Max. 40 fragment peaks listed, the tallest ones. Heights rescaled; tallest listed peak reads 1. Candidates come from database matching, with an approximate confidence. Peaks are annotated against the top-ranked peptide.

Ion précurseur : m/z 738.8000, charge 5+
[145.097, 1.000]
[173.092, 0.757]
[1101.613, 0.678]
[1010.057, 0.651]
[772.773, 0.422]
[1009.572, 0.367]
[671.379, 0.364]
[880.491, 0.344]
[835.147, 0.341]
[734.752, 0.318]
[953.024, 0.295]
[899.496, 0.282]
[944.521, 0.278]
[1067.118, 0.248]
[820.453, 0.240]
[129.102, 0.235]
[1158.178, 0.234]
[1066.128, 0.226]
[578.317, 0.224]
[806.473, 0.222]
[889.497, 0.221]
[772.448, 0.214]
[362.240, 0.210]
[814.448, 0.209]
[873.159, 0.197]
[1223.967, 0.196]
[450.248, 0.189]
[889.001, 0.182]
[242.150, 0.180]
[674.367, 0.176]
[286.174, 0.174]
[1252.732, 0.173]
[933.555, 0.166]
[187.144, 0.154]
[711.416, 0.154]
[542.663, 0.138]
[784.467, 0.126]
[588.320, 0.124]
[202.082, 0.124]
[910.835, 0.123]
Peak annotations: {"145.097": "a2", "173.092": "b2", "1101.613": "y19^2", "1009.572": "y17^2", "671.379": "b6", "880.491": "y15-17^2", "835.147": "y22^3", "734.752": "y19^3", "953.024": "y16^2", "899.496": "b8", "944.521": "y16-17^2", "820.453": "y7", "1158.178": "y20^2", "578.317": "y5", "889.497": "y15^2 isotope", "772.448": "y20^3", "362.240": "y3", "873.159": "y23^3", "450.248": "b8^2", "889.001": "y15^2", "242.150": "int QL", "674.367": "y6-17", "286.174": "b3", "784.467": "b7", "588.320": "y10^2", "202.082": "int SN"}
Call: TAIKEQLDSSNSTIAILQTEKDKLELEITDSKK
Estimated confidence: 99%
Other contenders: none
PTMs: none | Molecular formula: C158H273N41O59 | Theoretical neutral mass: 3688.9622 Da | Mass error: +0.4 ppm | Intensity explained: 70% | From protein: General vesicular transport factor p115 (USO1, O60763) | Protein positions: 872-904

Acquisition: The material is from Homo sapiens. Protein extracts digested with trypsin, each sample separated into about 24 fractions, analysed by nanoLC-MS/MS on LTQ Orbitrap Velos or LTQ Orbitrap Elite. The enzyme used for digestion was trypsin. The fragmentation method was HCD.